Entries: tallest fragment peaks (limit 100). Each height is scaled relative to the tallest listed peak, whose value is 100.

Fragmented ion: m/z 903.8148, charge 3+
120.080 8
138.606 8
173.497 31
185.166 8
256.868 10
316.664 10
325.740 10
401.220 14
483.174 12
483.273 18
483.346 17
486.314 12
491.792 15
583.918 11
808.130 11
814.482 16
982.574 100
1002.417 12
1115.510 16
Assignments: 120.080 [immonium F], 401.220 [int PVFG], 483.273 [y9-NH3^2+], 491.792 [y9^2+], 814.482 [y7], 982.574 [y9], 1002.417 [b8], 1115.510 [b9]
Best hit: LQC[Carboxymethyl]ENVQEIPVFGIVPAIIQTPSR (0.60); none of these (0.40)
Measured neutral mass: 2708.423 Da

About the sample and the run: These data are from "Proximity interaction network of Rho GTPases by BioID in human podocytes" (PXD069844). The sample derives from Homo sapiens. Experimental condition: material: immortalized podocytes, streptavidin pulldown; treatment: BioID bait Cdc42; genotype: wild type. Digestion of the proteins employed trypsin. Measurements were performed with Orbitrap Fusion as the instrument.